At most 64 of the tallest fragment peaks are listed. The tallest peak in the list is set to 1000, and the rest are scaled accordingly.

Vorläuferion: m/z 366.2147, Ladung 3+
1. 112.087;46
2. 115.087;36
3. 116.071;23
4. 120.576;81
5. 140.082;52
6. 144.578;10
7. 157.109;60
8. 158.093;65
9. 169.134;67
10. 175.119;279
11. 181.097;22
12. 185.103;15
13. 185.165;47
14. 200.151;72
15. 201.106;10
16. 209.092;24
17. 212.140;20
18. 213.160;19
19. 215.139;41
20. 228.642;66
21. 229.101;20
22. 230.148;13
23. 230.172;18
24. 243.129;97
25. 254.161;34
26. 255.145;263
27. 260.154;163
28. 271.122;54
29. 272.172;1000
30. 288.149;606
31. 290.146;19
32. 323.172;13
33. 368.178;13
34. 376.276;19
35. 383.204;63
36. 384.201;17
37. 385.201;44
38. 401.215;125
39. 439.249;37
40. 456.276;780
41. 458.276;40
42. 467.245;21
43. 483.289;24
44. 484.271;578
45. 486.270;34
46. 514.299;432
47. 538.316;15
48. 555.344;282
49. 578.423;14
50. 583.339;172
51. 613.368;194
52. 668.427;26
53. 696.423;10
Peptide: RMPVVIEPR (very high, 99%)
Elemental formula: C48H85N15O12S
Monoisotopic mass: 1095.6223 Da
Explained intensity: 86%
Assigned peaks: {"112.087": "imm R-NH3", "144.578": "b2^2", "157.109": "y1-H2O", "158.093": "y1-NH3", "175.119": "y1", "185.165": "int VI-CO", "201.106": "int MP-CO", "213.160": "int VI", "229.101": "int MP", "254.161": "y2-H2O", "255.145": "y2-NH3", "260.154": "a2", "271.122": "b2-NH3", "272.172": "y2", "288.149": "b2", "368.178": "b3-NH3", "383.204": "y3-H2O", "385.201": "b3", "401.215": "y3", "456.276": "a4", "467.245": "b4-NH3", "484.271": "b4", "514.299": "y4", "555.344": "a5", "583.339": "b5", "613.368": "y5", "668.427": "a6", "696.423": "b6"}

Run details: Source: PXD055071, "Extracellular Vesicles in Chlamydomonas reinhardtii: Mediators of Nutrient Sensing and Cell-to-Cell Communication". The specimen is from Chlamydomonas reinhardtii. Enzymatic digestion was performed using trypsin. MS/MS on Orbitrap Fusion, fragmentation by HCD.